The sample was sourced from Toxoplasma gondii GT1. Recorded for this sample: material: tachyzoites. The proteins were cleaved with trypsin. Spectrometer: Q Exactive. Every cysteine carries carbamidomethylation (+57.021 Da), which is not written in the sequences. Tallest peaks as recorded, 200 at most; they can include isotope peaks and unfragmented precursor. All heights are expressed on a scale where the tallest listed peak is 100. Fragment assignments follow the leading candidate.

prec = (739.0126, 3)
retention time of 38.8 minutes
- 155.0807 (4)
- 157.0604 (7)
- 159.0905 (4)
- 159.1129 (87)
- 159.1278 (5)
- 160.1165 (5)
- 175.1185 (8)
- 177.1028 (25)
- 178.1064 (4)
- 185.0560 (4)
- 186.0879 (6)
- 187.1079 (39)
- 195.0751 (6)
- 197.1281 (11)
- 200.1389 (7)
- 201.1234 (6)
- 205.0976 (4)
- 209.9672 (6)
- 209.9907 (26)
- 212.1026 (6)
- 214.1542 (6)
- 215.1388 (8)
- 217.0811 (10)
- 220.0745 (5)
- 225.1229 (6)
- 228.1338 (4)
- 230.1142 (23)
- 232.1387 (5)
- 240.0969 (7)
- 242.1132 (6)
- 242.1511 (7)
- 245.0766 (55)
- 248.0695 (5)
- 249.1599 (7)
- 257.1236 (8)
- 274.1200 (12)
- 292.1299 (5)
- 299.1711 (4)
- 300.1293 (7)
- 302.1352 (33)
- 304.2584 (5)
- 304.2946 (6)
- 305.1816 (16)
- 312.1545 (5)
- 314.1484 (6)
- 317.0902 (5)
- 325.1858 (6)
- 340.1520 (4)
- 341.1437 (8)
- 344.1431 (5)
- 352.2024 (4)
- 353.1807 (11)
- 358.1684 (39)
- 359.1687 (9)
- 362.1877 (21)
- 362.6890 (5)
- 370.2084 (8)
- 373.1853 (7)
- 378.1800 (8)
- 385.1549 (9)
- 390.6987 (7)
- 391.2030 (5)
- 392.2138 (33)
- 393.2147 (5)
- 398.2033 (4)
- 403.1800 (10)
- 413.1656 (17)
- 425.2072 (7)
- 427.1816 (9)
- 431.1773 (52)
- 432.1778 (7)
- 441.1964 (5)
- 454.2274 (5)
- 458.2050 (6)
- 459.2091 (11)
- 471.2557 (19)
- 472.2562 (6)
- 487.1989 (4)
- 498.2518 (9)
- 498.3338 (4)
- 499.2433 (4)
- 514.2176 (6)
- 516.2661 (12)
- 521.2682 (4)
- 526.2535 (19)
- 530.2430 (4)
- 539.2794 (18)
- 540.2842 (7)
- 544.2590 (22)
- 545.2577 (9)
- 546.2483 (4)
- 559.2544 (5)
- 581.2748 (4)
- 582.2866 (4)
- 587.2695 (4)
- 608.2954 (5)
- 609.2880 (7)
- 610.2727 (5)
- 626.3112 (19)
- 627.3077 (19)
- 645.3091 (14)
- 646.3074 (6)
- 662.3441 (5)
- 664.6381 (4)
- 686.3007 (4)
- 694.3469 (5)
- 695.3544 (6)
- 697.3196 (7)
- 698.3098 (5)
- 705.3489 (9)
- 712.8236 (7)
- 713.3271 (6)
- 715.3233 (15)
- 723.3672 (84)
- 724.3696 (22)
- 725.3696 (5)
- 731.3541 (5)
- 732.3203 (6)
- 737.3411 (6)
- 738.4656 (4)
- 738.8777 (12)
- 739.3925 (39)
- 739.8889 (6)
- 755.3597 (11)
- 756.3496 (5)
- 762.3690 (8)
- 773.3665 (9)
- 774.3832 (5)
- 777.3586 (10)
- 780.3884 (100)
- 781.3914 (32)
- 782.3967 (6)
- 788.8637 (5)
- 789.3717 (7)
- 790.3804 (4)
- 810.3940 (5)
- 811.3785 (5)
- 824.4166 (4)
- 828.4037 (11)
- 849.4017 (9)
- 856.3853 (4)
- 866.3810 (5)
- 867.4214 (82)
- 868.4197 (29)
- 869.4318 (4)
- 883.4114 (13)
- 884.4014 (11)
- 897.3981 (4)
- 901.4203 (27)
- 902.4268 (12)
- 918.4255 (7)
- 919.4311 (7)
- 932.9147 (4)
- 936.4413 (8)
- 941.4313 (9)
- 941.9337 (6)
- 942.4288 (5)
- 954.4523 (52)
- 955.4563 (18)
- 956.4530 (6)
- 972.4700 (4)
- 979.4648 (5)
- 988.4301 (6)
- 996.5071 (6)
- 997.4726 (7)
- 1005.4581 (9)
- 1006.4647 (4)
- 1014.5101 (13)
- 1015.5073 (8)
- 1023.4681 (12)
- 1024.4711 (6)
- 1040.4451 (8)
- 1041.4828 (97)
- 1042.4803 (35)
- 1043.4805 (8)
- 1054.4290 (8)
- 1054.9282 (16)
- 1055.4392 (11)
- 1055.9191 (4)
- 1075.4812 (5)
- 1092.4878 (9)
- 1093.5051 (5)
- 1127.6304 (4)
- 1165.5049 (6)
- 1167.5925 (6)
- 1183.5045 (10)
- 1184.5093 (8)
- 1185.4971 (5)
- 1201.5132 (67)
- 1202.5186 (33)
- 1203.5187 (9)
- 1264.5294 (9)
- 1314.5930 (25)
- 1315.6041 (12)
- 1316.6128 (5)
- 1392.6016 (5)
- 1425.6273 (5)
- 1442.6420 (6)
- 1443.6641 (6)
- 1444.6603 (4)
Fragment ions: internal GP at 155.08, a2 at 159.11, a2 isotope at 160.12, b2 at 187.11, internal IT-H2O at 197.13, internal TQ-H2O at 212.10, internal QL-CO at 214.15, internal IT at 215.14, internal DE-CO at 217.08, internal CS-CO at 220.07, internal TQ at 230.11, internal SGP at 242.11, internal QL at 242.15, internal DE at 245.08, internal CS at 248.07, internal QQ at 257.12, internal LC at 274.12, internal FSG at 292.13, b3 at 302.14, y3 at 305.18, internal VDE at 344.14, y7-H2O++ at 353.18, y7++ at 362.19, y7++ isotope at 362.69, internal QQL at 370.21, y8++ at 390.70, y8++ isotope at 391.20, y4 at 392.21, y4 isotope at 393.21, a4 at 403.18, b4-H2O at 413.17, y9-H2O++ at 425.21, b4 at 431.18, b4 isotope at 432.18, internal DEIT at 459.21, internal ITQQ at 471.26, internal ITQQ isotope at 472.26, a5 at 516.27, y5-H2O at 521.27, b5-H2O at 526.25, internal QQLC at 530.24, y5 at 539.28, y5 isotope at 540.28, b5 at 544.26, b5 isotope at 545.26, y6-NH3 at 609.29, y6 at 626.31, b6 at 645.31, b6 isotope at 646.31, y14-H2O++ at 712.82, y14-H2O++ isotope at 713.33, y7 at 723.37, y7 isotope at 724.37, y7 2nd isotope at 725.37, b7-H2O at 755.36, b7 at 773.37, y8 at 780.39, y8 isotope at 781.39, y8 2nd isotope at 782.40, y9-H2O at 849.40, y9 at 867.42, y9 isotope at 868.42, b8-H2O at 883.41, b8-NH3 at 884.40, b8 at 901.42, b8 isotope at 902.43, y10-H2O at 936.44, y10 at 954.45, y10 isotope at 955.46, y10 2nd isotope at 956.45, b9-H2O at 996.51, b9 at 1014.51, b9 isotope at 1015.51, y11-H2O at 1023.47, y11-H2O isotope at 1024.47, y11 at 1041.48, y11 isotope at 1042.48, y11 2nd isotope at 1043.48, y12-H2O at 1183.50, y12-H2O isotope at 1184.51, y12 at 1201.51, y12 isotope at 1202.52, y12 2nd isotope at 1203.52, y13 at 1314.59, y13 isotope at 1315.60, y13 2nd isotope at 1316.61, y14-NH3 at 1425.63
Interpretation: SVDEITQQLCSSSGPSFSGTK
How sure: firm
Modifications: only the fixed ones
Calculated monoisotopic mass: 2214.0110 Da
Precursor mass error: +2.2 ppm
Explained intensity: 67%
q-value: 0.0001
Protein match: p25-alpha family protein (TGGT1_229930, A0A125YYS4)
Residues: 75-95
Stretches of unproven order: S1-V2, G19-K21